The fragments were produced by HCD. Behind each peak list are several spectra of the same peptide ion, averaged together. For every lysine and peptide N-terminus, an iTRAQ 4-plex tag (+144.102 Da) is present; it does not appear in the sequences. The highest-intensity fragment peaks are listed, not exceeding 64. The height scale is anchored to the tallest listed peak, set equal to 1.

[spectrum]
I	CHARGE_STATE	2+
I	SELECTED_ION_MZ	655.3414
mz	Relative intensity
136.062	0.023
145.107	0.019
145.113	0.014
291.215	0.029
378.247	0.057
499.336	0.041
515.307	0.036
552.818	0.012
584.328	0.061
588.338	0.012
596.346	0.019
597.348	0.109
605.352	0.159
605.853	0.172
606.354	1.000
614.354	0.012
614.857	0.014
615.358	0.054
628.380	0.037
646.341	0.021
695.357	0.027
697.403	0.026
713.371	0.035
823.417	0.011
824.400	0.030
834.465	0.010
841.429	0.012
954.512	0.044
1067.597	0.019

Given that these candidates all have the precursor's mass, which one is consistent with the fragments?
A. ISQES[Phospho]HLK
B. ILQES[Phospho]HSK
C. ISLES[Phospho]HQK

Candidate B. In terms of matched b and y ions, the counts are 1 for A, 5 for B and 1 for C.

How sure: near certain
Ion assignments: 291.215 [y1 +K] | 378.247 [y2 +S] | 515.307 [y3 +H] | 499.336 [b3 +ILQ] | 628.380 [b4 +E] | 584.328 [y4-H3PO4] | 713.371 [y5-H3PO4] | 841.429 [y6-H3PO4] | 954.512 [y7-H3PO4] | 697.403 [b5-H3PO4] | 834.465 [b6-H3PO4] | 606.354 [p-H3PO4²⁺] | 646.341 [p-H2O²⁺] | 145.107 [intact tag]